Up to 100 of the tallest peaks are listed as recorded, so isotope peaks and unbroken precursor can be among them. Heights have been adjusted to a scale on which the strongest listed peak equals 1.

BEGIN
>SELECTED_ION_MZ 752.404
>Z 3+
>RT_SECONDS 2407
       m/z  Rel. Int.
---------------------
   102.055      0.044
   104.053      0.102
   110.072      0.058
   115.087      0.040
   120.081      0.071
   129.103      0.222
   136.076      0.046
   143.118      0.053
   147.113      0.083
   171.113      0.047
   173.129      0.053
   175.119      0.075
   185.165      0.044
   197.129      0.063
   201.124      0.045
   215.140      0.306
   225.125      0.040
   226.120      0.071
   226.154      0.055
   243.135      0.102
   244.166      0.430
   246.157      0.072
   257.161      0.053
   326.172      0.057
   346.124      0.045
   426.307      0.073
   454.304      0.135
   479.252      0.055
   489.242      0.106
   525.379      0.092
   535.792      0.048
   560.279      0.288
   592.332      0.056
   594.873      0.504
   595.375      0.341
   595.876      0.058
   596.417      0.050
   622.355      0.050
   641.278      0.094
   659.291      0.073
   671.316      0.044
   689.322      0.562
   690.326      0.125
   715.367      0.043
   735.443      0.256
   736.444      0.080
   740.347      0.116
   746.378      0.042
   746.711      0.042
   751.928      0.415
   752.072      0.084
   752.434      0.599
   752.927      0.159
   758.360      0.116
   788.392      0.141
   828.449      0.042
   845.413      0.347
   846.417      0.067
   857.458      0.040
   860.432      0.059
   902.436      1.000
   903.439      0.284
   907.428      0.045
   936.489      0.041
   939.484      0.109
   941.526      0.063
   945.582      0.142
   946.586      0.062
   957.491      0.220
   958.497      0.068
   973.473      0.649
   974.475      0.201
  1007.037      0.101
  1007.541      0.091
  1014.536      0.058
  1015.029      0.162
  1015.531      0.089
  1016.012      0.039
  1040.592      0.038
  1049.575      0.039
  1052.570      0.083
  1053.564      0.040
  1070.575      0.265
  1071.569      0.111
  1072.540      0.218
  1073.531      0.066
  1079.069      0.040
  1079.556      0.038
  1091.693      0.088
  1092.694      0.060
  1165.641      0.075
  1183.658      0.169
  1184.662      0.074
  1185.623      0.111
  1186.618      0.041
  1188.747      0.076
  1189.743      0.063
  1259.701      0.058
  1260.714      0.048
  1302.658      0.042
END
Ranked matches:
1. EITEDAVKAILVAGGVEANEAR - 0.99
Modifications: none
Explained intensity: 54%
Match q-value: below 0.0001
From protein: Large ribosomal subunit protein P1 (P1, Q6M0L2)
Position in protein: 16-37
Protein's organism: Methanococcus maripaludis
Neutral mass: 2254.190 Da
Order taken from the database: E1-I2, T3-A6, K8-A9, N19-E20
Fragment annotation: a_1 (102.055), internal AV-CO (143.118), internal AV (171.113), y_1 (175.119), a_2 (215.140), b_2-H2O (225.125), b_2 (243.135), y_2 (246.157), b_3-H2O (326.172), internal TED (346.124), internal KAIL (426.307), b_9^2+ (479.252), y_4 (489.242), b_10^2+ (535.792), y_5 (560.279), b_11^2+ (592.332), b_6-H2O (641.278), b_6 (659.291), y_6-H2O (671.316), y_6 (689.322), y_6 isotope (690.326), b_7-H2O (740.347), b_7 (758.360), y_7 (788.392), y_8 (845.413), y_8 isotope (846.417), y_9 (902.436), y_9 isotope (903.439), b_9-H2O (939.484), b_9 (957.491), b_9 isotope (958.497), y_10 (973.473), y_10 isotope (974.475), y_20^2+ (1007.037), y_20^2+ isotope (1007.541), b_10-H2O (1052.570), b_10 (1070.575), b_10 isotope (1071.569), y_11 (1072.540), b_11-H2O (1165.641), b_11 (1183.658), b_11 isotope (1184.662), y_12 (1185.623), y_12 isotope (1186.618)

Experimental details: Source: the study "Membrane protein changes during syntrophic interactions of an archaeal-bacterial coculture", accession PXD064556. Species in the dataset: Nitratidesulfovibrio vulgaris str. Hildenborough and Methanococcus maripaludis S2. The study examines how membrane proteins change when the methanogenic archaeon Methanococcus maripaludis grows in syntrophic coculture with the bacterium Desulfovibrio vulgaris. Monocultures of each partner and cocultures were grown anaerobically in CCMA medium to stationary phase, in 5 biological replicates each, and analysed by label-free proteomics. Sample details: treatment: monoculture; material: whole cells; medium: CCMA medium, anaerobic, 37 °C; time: stationary phase. The sample was digested using trypsin. Fragmentation was carried out by HCD, with Orbitrap Exploris 480 as the instrument.